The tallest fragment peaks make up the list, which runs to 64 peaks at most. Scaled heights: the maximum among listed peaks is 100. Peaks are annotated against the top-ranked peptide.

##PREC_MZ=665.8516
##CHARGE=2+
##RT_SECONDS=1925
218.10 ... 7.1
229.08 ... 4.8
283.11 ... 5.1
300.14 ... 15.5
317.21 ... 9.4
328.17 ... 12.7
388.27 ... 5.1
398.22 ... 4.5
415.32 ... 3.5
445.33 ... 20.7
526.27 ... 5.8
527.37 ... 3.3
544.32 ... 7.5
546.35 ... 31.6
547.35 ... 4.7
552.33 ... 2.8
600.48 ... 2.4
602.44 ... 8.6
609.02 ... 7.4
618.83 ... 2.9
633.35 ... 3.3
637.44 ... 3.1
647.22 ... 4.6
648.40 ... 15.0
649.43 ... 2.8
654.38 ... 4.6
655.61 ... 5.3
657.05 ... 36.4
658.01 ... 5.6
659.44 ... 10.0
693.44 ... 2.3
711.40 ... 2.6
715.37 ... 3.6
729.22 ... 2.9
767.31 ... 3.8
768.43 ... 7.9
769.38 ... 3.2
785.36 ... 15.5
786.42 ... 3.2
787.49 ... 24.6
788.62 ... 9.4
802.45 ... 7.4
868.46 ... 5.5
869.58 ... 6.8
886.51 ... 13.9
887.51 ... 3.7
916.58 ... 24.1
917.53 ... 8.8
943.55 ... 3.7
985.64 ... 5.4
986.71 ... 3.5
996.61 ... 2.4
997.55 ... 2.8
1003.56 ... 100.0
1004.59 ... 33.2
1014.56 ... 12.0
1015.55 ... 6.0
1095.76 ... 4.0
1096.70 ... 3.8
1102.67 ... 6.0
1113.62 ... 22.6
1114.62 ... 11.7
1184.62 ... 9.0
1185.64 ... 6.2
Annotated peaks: 1003.56: y10; 657.05: precursor-H2O²⁺; 1004.59: y10 13C; 546.35: y6; 787.49: y8; 916.58: y9; 1113.62: b12; 445.33: y5; 785.36: b8; 300.14: a4; 886.51: b9; 328.17: b4; 1014.56: b11; 1114.62: b12 13C; 659.44: y7; 317.21: y3; 788.62: y8 13C; 1184.62: b13; 917.53: y9 13C; 768.43: b8-NH3; 544.32: b6; 609.02: y12²⁺; 218.10: y2; 1185.64: b13 13C; 1015.55: b11 13C; 1102.67: y11; 526.27: b6-H2O; 868.46: b9-H2O; 985.64: y10-H2O; 388.27: y4; 229.08: b3; 547.35: y6 13C; 654.38: b7-H2O; 398.22: b5-NH3; 767.31: b8-H2O; 887.51: b9 13C; 943.55: b10; 415.32: b5; 986.71: y10-H2O 13C; 769.38: b8-NH3 13C; 786.42: b8 13C; 637.44: y13²⁺; 997.55: b11-NH3; 996.61: b11-H2O
Putative peptide: GGNVSEQITGAVAK, firm
Share of listed intensity explained: 85%; Bonds covered: 13 of 13; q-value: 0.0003; Precursor neutral mass: 1329.689 Da; Residues the ladder does not order: none

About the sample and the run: Experimental condition: run type: fraction series; organism: Methanosaeta and Candidatus Velamenicoccus archaeovorus (enrichment culture); material: cells; medium: methanogenic medium with limonene as carbon source; fraction: gel slice 10. Digestion of the proteins employed trypsin. Measured on LTQ Orbitrap Velos (CID). Low-resolution MS/MS; allow 0.5 m/z on fragment masses.